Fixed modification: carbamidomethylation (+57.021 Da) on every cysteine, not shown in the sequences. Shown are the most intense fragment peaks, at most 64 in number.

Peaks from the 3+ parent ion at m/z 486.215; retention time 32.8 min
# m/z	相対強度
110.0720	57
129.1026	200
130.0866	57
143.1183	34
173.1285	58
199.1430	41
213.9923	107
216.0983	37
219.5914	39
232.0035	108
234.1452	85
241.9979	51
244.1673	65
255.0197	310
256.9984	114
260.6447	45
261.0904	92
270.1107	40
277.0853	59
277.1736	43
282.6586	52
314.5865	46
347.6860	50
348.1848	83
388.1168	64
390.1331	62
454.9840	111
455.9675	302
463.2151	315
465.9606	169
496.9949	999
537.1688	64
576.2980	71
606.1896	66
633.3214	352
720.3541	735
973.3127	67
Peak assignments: 129.1026 is y1-18, 130.0866 is y1-17, 234.1452 is y2, 261.0904 is b2, 348.1848 is y3, 390.1331 is b3, 463.2151 is y4, 537.1688 is b4, 576.2980 is y5, 606.1896 is b5-18, 633.3214 is y6, 720.3541 is y7
Rank 1: MEEM(ox)SLSGLDNSK, probability 0.65; M(ox)EEMSLSGLDNSK, probability 0.30
Protein match: Ataxin-7-like protein 3 (ATXN7L3, Q14CW9)
Protein's organism: Homo sapiens

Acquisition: Source organism: Homo sapiens. Protein digestion was performed with trypsin. Peptides were fragmented with HCD.